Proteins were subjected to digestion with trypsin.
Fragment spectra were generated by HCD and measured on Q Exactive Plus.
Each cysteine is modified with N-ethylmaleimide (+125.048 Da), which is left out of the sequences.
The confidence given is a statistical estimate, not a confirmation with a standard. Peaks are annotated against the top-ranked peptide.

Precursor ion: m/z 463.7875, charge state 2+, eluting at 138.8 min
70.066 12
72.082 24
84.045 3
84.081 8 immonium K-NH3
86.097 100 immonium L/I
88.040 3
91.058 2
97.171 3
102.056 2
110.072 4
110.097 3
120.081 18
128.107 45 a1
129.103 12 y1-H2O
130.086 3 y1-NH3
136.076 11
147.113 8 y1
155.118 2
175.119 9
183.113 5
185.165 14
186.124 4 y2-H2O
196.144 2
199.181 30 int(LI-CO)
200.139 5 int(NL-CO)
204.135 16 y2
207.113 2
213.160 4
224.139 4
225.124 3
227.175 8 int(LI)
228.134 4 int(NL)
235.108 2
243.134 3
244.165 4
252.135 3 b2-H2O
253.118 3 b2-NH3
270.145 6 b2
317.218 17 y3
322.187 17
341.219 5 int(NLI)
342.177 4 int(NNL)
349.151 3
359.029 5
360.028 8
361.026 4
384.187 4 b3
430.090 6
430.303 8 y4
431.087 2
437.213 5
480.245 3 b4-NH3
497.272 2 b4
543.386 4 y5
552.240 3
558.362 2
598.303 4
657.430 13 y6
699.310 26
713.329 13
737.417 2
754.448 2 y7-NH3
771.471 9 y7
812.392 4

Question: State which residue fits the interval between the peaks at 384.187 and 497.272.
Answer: Subtraction gives 113.085, which matches the residue mass of leucine or isoleucine (L/I) (113.084).

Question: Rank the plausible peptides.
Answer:
  [Acetyl]-LNNLILGK, probability 0.85
  another sequence or form, probability 0.15

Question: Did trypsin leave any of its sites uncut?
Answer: There are none.